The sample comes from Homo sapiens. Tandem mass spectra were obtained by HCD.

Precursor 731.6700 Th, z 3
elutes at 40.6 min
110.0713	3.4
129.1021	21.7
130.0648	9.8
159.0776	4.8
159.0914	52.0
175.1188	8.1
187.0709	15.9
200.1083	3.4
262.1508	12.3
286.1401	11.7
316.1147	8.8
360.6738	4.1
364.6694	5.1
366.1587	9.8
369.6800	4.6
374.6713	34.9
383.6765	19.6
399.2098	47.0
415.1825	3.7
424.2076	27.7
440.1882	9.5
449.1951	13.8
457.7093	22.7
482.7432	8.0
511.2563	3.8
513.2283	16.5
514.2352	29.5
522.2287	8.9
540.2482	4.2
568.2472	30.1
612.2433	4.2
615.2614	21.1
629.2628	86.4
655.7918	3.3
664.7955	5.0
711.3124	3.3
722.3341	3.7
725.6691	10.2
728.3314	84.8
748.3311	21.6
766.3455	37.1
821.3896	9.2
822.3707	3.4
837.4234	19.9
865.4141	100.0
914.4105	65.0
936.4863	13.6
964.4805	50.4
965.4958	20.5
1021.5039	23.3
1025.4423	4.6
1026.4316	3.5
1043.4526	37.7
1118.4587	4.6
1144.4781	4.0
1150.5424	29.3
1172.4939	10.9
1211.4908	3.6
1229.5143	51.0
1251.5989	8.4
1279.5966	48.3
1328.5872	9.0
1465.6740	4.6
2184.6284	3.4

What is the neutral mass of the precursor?
That works out to 2191.988 Da: (m/z − 1.00728) × 3.

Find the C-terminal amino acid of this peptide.
Arginine, R.

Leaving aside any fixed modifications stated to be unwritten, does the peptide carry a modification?
Yes: cyclisation to pyroglutamate on the N-terminus.

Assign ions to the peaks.
y1 +R 175.1188, y2 +S 262.1508, y3 +H 399.2098, y3^2 200.1083, y4 +D 514.2352, y5 +D 629.2628, y6 +V 728.3314, y6^2 364.6694, y7 +W 914.4105, y7^2 457.7093, y8 +E 1043.4526, y8^2 522.2287, y9 +E 1172.4939, y10 +G 1229.5143, y10^2 615.2614, y11 +V 1328.5872, y11^2 664.7955, b4 440.1882, b5 +Q 568.2472, b7 +PT 766.3455, b7^2 383.6765, b8 +V 865.4141, b9 +V 964.4805, b9^2 482.7432, b10 +G 1021.5039, b10^2 511.2563, b11 +E 1150.5424, b12 +E 1279.5966, b13 +W 1465.6740, y7-17^2 449.1951, y8-18 1025.4423, y8-17 1026.4316, y8-18^2 513.2283, y11-18^2 655.7918, b7-18 748.3311, b7-18^2 374.6713, b8-18^2 424.2076, a5 540.2482, a8 837.4234, a9 936.4863, a12 1251.5989, prec-18^3 725.6691, int(GE-28) 159.0776, int(GE) 187.0709, int(VGE) 286.1401, int(GEE) 316.1147, int(VGEE) 415.1825, H immonium 110.0713, W immonium 159.0914

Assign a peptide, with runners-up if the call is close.
(pyro)-QGDRQPTVVGEEWVDDHSR (near certain)

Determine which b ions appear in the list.
b4, b5, b7, b8, b9, b10, b11, b12 and b13.

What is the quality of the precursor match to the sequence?
With a calculated m/z of 731.6700, the error comes to 0.0 ppm.

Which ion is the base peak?
The peak at m/z 865.4141 belongs to b8, i.e. the first 8 residues (QGDRQPTV), charge 1+.

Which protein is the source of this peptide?
Cornulin (CRNN, Q9UBG3), residues 430 to 448.